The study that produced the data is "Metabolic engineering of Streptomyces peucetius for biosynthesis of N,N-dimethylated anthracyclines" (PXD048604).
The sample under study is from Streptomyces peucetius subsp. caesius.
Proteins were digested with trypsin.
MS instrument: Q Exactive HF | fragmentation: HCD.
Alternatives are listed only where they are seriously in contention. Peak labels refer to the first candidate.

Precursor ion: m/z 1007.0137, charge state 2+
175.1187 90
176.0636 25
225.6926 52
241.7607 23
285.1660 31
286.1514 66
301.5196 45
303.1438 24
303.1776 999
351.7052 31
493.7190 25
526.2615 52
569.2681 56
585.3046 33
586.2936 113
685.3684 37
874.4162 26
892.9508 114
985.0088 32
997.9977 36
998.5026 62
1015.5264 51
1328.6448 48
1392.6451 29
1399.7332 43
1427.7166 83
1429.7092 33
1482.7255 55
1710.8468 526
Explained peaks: y1+ +R = 175.1187 | y2+ +Q = 303.1776 | y5+ +PAD = 586.2936 | y6+ +V = 685.3684 | y9+ +TTQ = 1015.5264 | y15++ = 892.9508 | b5+ = 585.3046 | b8+ +NWI = 998.5026 | b11+ +TTQ = 1328.6448 | b12+ +V = 1427.7166 | b15+ +PAD = 1710.8468 | y2-H2O+ = 285.1660 | y2-NH3+ = 286.1514 | y5-NH3+ = 569.2681 | a12+ = 1399.7332 | precursor-H2O++ = 997.9977
Peptide matches:
* LDRAENWITTQVPADQR (90%)
Modifications: none
Monoisotopic mass: 2012.0076 Da
Matched intensity: 84%
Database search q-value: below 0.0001
Precursor neutral mass: 2012.013 Da